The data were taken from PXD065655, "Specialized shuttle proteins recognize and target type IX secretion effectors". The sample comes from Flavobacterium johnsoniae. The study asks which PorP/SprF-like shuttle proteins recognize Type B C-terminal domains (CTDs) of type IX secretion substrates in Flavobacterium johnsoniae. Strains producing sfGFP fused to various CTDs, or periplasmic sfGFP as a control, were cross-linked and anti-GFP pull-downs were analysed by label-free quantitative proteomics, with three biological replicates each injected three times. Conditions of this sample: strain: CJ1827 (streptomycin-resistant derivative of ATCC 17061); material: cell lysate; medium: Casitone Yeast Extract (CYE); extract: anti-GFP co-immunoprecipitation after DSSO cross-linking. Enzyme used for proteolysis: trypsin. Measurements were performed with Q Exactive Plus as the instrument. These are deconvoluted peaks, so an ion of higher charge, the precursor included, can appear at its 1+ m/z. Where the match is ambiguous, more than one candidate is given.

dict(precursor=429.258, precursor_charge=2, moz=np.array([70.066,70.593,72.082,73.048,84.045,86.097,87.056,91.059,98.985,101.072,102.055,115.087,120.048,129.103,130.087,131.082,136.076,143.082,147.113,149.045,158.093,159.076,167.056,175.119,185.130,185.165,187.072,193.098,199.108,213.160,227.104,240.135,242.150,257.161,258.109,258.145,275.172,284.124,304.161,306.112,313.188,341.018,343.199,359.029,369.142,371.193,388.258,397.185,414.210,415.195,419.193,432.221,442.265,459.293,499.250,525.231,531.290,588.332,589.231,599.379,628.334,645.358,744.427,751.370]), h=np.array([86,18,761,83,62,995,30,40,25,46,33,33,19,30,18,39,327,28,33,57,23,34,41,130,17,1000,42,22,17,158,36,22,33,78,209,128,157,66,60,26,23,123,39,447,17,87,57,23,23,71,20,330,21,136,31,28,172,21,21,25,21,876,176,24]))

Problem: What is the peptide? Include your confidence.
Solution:
  LVGEALQK, probability 99%

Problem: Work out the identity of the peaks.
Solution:
72.082,V immonium
84.045,E-H2O immonium
86.097,L/I immonium
101.072,Q immonium
102.055,E immonium
129.103,y1-H2O
130.087,y1-NH3
147.113,y1
159.076,int. GE-CO
185.130,int. AL
185.165,a2
187.072,int. GE
213.160,b2
242.150,int. LQ
257.161,y2-H2O
258.109,int. GEA
258.145,y2-NH3
275.172,y2
313.188,int. ALQ
371.193,int. GEAL
388.258,y3
442.265,y4-NH3
459.293,y4
588.332,y5
628.334,y6-NH3
645.358,y6
744.427,y7

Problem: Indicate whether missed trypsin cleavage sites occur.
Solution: There are none.